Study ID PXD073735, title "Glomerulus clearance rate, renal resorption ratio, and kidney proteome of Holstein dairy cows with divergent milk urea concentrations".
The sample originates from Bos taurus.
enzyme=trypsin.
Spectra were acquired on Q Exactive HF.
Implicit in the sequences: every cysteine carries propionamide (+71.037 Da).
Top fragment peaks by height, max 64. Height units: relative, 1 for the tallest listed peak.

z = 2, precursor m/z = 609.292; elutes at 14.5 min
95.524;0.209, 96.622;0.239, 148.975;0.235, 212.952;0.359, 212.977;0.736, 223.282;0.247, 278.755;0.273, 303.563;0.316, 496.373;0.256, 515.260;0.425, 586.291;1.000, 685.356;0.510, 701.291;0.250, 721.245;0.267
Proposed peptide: ESSGTAVAPENR (90%)
Mods: none
Molecular formula: C48H80N16O21
Explained intensity: 36%
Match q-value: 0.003
Species: Bos taurus
Fragment matches: 515.260 is y4; 586.291 is y5; 685.356 is y6